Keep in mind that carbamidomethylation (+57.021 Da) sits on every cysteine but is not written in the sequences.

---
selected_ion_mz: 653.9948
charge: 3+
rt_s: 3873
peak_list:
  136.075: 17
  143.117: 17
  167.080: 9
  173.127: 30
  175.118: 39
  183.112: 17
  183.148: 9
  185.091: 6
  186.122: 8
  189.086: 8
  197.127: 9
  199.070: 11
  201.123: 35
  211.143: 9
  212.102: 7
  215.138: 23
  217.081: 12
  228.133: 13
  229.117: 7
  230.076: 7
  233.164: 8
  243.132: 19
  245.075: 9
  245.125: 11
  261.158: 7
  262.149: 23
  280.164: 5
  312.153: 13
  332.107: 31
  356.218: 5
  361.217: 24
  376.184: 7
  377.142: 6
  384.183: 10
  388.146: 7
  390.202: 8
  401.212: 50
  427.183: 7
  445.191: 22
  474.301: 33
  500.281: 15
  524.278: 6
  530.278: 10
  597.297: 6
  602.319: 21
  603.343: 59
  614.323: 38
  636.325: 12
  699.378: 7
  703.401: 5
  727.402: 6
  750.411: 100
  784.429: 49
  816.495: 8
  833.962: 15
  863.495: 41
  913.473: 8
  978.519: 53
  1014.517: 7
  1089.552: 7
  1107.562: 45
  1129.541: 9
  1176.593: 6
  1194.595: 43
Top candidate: ELLFDNVDTEGLNVPER (near certain, 99%)
Modifications: none
Calculated mass: 1958.9585 Da
Share of listed intensity explained: 27%
Bonds covered: 11 of 16
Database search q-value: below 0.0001
Ions assigned:
y1 175.12
y3 401.21
y4 500.28
y5 614.32
y6 727.40
y7 784.43
y8 913.47
y9 1014.52
y10 1129.54
b2 243.13
b3 356.22
y3-NH3 384.18
y5-NH3 597.30
a2 215.14
internal LFD 376.18
internal FDN 377.14
internal VDTE 445.19

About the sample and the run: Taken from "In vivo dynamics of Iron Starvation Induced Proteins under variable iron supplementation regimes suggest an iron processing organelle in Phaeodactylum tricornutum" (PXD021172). Species: Phaeodactylum tricornutum. Conditions of this sample: material: cells. Digestion of the proteins employed trypsin. Instrument = Q Exactive Plus.